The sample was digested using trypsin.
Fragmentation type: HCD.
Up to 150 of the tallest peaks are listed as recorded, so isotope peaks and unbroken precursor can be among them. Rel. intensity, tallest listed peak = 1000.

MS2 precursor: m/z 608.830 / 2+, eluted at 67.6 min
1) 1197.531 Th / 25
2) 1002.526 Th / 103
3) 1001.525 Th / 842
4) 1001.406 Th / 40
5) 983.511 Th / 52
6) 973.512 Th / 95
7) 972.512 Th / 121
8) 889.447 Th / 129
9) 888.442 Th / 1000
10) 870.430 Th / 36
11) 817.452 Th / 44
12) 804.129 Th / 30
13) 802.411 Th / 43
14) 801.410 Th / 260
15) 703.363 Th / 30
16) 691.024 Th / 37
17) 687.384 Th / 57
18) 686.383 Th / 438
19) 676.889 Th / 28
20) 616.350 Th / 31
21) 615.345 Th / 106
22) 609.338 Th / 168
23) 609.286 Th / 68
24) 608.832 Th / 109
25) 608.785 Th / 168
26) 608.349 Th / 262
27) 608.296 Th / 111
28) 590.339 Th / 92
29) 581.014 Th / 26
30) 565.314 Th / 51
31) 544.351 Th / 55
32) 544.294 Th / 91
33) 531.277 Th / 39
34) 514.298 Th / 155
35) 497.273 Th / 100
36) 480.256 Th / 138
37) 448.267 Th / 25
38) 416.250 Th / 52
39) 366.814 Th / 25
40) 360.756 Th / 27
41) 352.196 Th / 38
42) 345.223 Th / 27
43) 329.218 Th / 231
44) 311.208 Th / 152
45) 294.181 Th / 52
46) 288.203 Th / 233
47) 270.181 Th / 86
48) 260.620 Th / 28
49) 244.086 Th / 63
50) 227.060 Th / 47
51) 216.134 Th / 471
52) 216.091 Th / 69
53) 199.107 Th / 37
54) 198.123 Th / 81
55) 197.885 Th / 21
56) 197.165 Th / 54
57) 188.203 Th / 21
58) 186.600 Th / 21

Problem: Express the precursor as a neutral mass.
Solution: M = (m/z − 1.00728) × 2 = 1215.645 Da.

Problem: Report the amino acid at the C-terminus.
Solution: Arginine (R)

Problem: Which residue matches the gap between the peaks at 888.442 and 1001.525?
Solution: For a gap of 113.083, the match is leucine or isoleucine (L/I), with residue mass 113.084.

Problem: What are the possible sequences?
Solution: SKLSDATPELR
ID confidence: almost certain

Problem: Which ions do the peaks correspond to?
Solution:
m/z 198.123: b2-H2O
m/z 199.107: b2-NH3
m/z 216.134: b2
m/z 288.203: y2
m/z 311.208: b3-H2O
m/z 329.218: b3
m/z 416.250: b4
m/z 497.273: y4-NH3
m/z 514.298: y4
m/z 531.277: b5
m/z 565.314: y10++
m/z 608.832: prec++
m/z 615.345: y5
m/z 616.350: y5 13C
m/z 686.383: y6
m/z 687.384: y6 13C
m/z 703.363: b7
m/z 801.410: y7
m/z 802.411: y7 13C
m/z 870.430: y8-H2O
m/z 888.442: y8
m/z 889.447: y8 13C
m/z 983.511: y9-H2O
m/z 1001.525: y9
m/z 1002.526: y9 13C

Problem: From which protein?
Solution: Methionine--tRNA ligase (metG, P59077), residues 177 to 187.

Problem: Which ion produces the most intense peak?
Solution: m/z 888.442: y8, the last 8 residues (SDATPELR), charge 1+.

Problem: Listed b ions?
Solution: b2, b3, b4, b5 and b7.